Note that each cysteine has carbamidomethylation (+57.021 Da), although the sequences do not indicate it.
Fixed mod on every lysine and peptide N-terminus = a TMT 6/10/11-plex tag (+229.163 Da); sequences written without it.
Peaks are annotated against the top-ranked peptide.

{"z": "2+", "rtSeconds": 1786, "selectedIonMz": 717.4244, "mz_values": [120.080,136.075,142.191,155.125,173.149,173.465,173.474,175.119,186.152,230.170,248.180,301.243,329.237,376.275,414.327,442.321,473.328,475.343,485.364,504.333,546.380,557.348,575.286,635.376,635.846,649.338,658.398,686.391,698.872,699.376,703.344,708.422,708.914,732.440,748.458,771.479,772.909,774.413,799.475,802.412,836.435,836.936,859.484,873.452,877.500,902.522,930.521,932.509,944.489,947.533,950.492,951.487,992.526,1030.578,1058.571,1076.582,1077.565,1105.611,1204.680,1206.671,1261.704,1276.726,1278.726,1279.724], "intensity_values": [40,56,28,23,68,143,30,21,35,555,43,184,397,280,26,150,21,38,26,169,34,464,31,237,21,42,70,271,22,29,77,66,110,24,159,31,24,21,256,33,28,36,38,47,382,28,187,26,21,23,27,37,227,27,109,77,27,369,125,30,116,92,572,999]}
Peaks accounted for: 376.275: y1 +K; 504.333: y2 +Q; 635.376: y3 +M; 748.458: y4 +L; 877.500: y5 +E; 992.526: y6 +D; 1105.611: y7 +L; 329.237: b1 +V; 442.321: b2 +L; 557.348: b3 +D; 686.391: b4 +E; 799.475: b5 +L; 930.521: b6 +M; 1058.571: b7 +Q; 859.484: y5-H2O; 301.243: a1; 414.327: a2; 658.398: a4; 771.479: a5; 902.522: a6; 1030.578: a7; 708.422: precursor-H2O++; 708.914: precursor-NH3++; 230.170: tag ion
Best candidate: VLDELMQK 99%
PTMs: only the fixed ones; Chemical formula: C58[13C]8H114N12[15N]2O18S; Theoretical neutral mass: 1432.8365 Da; Precursor error: -1.6 ppm; Matched intensity: 60%; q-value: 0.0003; Protein match: Elongation factor 3 (CTHT_0030910, G0S468); Location: 19-26; Order not fixed by the main ion series: none

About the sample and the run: Sample organism: Thermochaetoides thermophila. Sample conditions: strain: CGMCC 3.17990; material: mycelium; medium: CCM medium; time: 3 days growth; temperature: 30, 50 and 55 °C mixed in one TMT set; fraction: 4. The proteins were cleaved with trypsin. Fragmentation: HCD; instrument: Q Exactive Plus.